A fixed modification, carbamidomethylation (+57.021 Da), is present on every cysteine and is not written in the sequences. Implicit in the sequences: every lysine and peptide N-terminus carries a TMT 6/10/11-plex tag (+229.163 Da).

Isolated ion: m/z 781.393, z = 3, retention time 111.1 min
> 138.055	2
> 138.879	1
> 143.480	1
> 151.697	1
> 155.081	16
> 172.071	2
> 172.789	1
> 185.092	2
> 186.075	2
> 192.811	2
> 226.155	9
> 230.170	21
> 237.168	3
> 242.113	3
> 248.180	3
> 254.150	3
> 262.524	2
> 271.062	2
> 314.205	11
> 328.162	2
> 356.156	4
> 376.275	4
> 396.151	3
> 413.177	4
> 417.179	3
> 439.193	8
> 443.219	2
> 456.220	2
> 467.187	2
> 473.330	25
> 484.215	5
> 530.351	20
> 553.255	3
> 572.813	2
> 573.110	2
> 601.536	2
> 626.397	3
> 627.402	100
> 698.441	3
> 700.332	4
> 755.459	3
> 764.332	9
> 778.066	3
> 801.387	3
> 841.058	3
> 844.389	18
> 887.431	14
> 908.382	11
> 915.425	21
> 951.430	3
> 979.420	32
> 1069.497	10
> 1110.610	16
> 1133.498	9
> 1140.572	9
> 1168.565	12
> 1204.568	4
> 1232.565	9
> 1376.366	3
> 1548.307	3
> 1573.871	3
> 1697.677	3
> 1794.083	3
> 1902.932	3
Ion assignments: {"155.081": "internal-PG", "172.071": "internal-GN", "185.092": "internal-PS", "230.170": "whole tag", "237.168": "y2^2", "242.113": "internal-PSG", "254.150": "internal-PGV", "314.205": "y4^2", "356.156": "internal-PSGN", "376.275": "y1", "413.177": "internal-PSGNG", "473.330": "y2", "484.215": "internal-PSGNGA", "530.351": "y3", "627.402": "y4", "698.441": "y5", "700.332": "b4-64", "755.459": "y6", "764.332": "b4", "844.389": "b6-64", "908.382": "b6", "915.425": "b7-64", "951.430": "a7", "979.420": "b7", "1069.497": "b9-64", "1110.610": "y10", "1133.498": "b9", "1168.565": "b10-64", "1204.568": "a10", "1232.565": "b10"}
Matches:
#1 M(+15.99)EEESGAPGVPSGNGAPGPK (almost certain)
Formula: C93[13C]8H162N24[15N]2O35S
Explained intensity: 78%
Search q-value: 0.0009
Source protein: Heterogeneous nuclear ribonucleoprotein M (HNRNPM, P52272)
Species: Homo sapiens
Observed mass: 2341.157 Da

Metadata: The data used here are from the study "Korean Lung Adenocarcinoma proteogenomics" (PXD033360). Sample: Homo sapiens. Experimental condition: material: lung tissue; clinical group: never-smoker lung adenocarcinoma without EGFR or ALK alteration; extract: tryptic peptides, high-pH reversed-phase fraction, global proteome; fraction: 14. The protease here was trypsin. Instrument = Q Exactive; fragmentation = HCD.